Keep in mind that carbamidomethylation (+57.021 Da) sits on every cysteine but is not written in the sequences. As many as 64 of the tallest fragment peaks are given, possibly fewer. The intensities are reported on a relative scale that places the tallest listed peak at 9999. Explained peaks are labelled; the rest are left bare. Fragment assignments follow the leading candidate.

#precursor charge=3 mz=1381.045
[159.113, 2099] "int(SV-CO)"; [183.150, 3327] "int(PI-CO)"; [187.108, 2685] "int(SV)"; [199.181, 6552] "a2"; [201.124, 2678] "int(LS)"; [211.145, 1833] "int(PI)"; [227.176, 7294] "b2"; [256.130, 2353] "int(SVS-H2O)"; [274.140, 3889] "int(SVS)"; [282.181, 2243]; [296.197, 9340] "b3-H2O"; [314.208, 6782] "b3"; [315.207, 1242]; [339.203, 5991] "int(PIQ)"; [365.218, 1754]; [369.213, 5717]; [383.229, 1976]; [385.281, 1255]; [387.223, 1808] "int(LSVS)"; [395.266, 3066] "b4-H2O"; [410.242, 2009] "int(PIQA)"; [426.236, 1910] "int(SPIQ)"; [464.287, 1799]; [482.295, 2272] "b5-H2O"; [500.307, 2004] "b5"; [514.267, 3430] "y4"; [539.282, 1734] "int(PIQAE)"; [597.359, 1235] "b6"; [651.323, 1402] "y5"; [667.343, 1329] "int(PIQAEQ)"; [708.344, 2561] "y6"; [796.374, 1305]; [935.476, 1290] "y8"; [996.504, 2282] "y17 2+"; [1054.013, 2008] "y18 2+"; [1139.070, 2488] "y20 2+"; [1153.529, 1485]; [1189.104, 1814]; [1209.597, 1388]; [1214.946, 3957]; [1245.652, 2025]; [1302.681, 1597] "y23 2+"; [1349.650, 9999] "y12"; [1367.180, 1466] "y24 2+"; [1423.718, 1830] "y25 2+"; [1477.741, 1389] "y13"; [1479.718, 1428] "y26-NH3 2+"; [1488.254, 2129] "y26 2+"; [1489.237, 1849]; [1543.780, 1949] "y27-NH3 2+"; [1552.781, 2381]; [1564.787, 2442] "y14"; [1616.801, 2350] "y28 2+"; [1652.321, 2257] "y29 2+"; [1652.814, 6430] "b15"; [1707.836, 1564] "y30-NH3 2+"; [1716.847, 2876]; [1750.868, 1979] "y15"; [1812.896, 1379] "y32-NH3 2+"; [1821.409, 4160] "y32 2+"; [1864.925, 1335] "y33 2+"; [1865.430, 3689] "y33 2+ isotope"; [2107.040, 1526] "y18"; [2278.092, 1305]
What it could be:
1) ILSVSPIQAEQELEDLVAVDLQWSKPTSENLGHGYFK [secure, 99%]
Chemical formula: C187H290N46O60; Theoretical neutral mass: 4140.1055 Da; Intensity explained: 79%; Bond coverage: 23 of 36; From protein: Sialate O-acetylesterase (SIAE, Q9HAT2); Protein positions: 154-190; Organism: Homo sapiens; Measured neutral mass: 4140.113 Da; Residues the ladder does not order: I7-Q8, E10-Q11, L16-V17, A18-V19, L21-Q22, P26-E29, N30-L31, G34-K37

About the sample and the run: The sample was prepared from Homo sapiens. The proteins were cleaved with trypsin. Ions fragmented via HCD.